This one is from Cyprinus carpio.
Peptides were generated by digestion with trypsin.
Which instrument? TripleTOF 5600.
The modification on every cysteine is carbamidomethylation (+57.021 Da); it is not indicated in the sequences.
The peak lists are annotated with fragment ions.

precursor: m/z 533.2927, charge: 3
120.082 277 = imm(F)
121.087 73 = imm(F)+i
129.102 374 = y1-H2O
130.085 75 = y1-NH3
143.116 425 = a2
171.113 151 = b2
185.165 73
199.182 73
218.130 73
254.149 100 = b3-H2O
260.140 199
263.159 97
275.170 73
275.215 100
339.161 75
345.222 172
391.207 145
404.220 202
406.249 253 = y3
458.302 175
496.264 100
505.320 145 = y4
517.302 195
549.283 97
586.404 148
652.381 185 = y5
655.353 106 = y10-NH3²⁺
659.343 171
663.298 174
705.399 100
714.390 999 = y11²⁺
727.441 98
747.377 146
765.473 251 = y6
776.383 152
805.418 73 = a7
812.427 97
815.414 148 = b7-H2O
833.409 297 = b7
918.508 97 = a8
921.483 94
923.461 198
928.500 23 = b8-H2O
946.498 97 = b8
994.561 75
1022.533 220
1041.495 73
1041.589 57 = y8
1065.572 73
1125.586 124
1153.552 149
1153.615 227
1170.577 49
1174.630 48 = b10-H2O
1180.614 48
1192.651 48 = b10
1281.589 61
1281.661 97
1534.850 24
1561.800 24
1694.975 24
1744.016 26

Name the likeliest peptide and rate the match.
GLTERFELFVMKK [0.90]

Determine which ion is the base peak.
Peak m/z 714.390 -> y11²⁺: the last 11 residues (TERFELFVMKK), charge 2+.

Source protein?
Lysine--tRNA ligase (LOC109093871, A0A9R0A4D6), residues 563 to 575 (other genes whose proteins hold it: 5).

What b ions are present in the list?
b2, b7, b8 and b10.

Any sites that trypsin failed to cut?
The peptide has 2, after R5 and K12.